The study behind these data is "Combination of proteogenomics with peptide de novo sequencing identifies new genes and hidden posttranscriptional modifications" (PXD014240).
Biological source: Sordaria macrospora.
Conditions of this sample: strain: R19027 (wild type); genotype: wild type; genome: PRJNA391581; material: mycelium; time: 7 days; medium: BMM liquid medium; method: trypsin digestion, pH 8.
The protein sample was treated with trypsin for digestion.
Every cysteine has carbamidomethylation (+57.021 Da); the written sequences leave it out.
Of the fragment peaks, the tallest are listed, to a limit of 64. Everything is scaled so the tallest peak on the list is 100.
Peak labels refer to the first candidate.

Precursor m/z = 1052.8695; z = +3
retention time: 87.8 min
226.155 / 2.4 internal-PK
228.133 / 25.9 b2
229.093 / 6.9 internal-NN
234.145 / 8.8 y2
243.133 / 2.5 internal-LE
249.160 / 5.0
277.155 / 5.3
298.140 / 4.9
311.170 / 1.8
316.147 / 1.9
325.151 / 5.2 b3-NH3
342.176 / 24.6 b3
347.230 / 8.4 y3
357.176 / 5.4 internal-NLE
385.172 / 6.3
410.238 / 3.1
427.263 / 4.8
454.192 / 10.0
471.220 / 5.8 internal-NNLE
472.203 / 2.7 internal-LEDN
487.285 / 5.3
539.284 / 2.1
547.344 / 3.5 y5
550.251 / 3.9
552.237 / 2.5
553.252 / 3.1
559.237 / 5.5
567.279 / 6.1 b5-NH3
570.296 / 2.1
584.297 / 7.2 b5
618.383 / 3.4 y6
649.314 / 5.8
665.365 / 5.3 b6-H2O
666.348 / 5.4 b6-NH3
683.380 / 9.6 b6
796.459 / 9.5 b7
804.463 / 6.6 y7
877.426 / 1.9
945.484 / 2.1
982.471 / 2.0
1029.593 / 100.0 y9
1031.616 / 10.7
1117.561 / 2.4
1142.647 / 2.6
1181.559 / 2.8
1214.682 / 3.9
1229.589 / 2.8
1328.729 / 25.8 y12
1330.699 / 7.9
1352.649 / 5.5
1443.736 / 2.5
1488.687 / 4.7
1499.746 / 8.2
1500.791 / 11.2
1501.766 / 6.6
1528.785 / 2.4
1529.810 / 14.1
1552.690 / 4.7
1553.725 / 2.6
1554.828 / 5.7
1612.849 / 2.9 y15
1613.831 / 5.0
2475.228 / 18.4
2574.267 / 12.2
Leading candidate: LNNLEVLEDNDFQLGNPSDPKWASILSK, 0.85
Calculated mass: 3155.5775 Da; Error: +2.9 ppm; Explained intensity: 57%; Species: Sordaria macrospora